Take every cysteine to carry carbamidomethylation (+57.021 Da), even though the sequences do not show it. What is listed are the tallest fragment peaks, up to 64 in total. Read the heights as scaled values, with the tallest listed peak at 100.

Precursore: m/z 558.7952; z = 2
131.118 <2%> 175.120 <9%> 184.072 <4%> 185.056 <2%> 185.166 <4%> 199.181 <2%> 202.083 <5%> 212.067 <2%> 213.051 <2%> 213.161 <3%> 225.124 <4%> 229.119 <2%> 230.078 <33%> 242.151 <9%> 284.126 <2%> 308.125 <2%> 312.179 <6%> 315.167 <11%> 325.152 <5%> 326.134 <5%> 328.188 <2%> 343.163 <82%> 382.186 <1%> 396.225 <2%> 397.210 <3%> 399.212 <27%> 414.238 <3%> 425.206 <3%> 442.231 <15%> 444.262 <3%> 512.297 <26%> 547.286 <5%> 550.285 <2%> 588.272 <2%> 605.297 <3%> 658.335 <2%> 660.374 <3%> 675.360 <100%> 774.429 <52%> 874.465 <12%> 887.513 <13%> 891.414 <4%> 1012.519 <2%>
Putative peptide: NDLVYISHR
Posterior probability: 0.99
Chemical formula: C49H77N15O15
Calculated mass: 1115.5724 Da
Matched intensity: 88%
Residues the ladder does not order: N1-D2
Annotated peaks:
y1 175.120
LV-28 internal 185.166
a2 202.083
b2-18 212.067
b2-17 213.051
LV internal 213.161
DL internal 229.119
b2 230.078
y2 312.179
a3 315.167
b3-18 325.152
b3-17 326.134
DLV internal 328.188
b3 343.163
y3-17 382.186
y3 399.212
a4 414.238
b4-17 425.206
b4 442.231
y7^2+ 444.262
y4 512.297
p-17^2+ 550.285
b5-17 588.272
b5 605.297
y5-17 658.335
y5 675.360
y6 774.429
y7 887.513

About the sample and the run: The origin of the sample is Homo sapiens. Peptides were fragmented with HCD.